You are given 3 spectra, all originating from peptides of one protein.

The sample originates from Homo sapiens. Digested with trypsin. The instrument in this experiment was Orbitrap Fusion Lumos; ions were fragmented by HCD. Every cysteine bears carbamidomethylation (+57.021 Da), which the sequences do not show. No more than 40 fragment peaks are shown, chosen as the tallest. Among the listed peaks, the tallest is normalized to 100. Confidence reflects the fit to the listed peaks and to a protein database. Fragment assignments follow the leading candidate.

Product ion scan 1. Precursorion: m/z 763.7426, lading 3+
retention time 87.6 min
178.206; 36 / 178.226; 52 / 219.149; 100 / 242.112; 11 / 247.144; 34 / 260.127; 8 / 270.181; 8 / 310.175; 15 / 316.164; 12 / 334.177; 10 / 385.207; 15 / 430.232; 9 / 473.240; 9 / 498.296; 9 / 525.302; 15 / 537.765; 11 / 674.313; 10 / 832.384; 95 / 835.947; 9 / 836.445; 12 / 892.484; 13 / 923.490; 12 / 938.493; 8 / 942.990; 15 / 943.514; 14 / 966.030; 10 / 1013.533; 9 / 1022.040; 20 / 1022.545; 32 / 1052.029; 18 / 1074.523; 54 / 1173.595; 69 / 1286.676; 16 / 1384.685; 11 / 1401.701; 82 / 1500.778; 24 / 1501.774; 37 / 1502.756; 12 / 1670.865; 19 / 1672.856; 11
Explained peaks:
  310.18 y2
  473.24 y3
  674.31 y5
  832.38 y7
  1074.52 y8
  537.77 y8^2+
  1173.60 y9
  1286.68 y10
  1401.70 y11
  1500.78 y12
  1670.87 y14
  835.95 y14^2+
  892.48 y15^2+
  1022.04 y18^2+
  247.14 b2
  334.18 b3
  1384.69 y11-NH3
  1013.53 y18-NH3^2+
  316.16 b3-H2O
  219.15 a2
  242.11 internal-SAT-H2O
  260.13 internal-SAT
  270.18 internal-GLV
  385.21 internal-GLVD
  836.45 y14^2+ 13C
  1022.55 y18^2+ 13C
  1501.77 y12 13C
Candidate: VFSATLGLVDIVK(gg)GTNSYYK
P(correct): 0.99

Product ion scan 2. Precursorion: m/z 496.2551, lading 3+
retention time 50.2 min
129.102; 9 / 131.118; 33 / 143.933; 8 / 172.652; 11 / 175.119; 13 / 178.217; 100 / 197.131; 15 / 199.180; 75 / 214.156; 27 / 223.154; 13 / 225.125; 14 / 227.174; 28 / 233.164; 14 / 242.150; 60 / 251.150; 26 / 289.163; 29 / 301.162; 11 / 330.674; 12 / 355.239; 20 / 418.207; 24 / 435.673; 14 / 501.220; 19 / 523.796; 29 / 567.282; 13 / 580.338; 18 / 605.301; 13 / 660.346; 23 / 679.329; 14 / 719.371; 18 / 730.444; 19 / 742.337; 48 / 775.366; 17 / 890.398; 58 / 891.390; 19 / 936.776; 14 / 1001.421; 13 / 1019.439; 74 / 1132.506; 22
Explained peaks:
  175.12 y1
  289.16 y2
  418.21 y3
  660.35 y4
  330.67 y4^2+
  775.37 y5
  890.40 y6
  1019.44 y7
  1132.51 y8
  242.15 b2
  355.24 b3
  1001.42 y7-H2O
  501.22 y7-H2O^2+
  225.13 b2-NH3
  580.34 b5-NH3
  214.16 a2
  199.18 internal-LL-CO
  227.17 internal-LL
Candidate: LQLLEDDK(gg)ENR
P(correct): 0.99

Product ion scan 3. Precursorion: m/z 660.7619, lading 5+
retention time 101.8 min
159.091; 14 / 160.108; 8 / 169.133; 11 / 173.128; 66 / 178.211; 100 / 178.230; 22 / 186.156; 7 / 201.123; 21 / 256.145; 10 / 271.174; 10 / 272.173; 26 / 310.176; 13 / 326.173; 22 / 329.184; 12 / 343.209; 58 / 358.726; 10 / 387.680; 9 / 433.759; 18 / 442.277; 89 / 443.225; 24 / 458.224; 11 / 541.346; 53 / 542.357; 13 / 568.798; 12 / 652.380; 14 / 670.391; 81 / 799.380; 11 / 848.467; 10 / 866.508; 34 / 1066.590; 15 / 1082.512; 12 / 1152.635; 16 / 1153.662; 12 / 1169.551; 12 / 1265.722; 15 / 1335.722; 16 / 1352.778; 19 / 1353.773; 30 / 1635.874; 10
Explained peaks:
  272.17 y2
  343.21 y3
  442.28 y4
  541.35 y5
  271.17 y5^2+
  670.39 y6
  866.51 y8
  433.76 y8^2+
  1066.59 y10
  201.12 b2
  329.18 b3
  458.22 b4
  1152.64 b10
  1265.72 b11
  1635.87 b14
  652.38 y6-H2O
  1335.72 b12-NH3
  173.13 a2
  326.17 internal-EPV
  443.23 internal-K(gg)AE
  159.09 immonium W
Candidate: SLQELFLAHILSPWGAEVK(gg)AEPVEVVAPR
P(correct): 0.99

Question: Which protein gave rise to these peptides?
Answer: Poly [ADP-ribose] polymerase 1 (PARP1, P09874).

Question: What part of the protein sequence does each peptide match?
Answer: SLQELFLAHILSPWGAEVKAEPVEVVAPR (468-496), VFSATLGLVDIVKGTNSYYK (552-571), LQLLEDDKENR (572-582).

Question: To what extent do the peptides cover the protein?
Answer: Residue count: 60 covered of 1014 total (6%).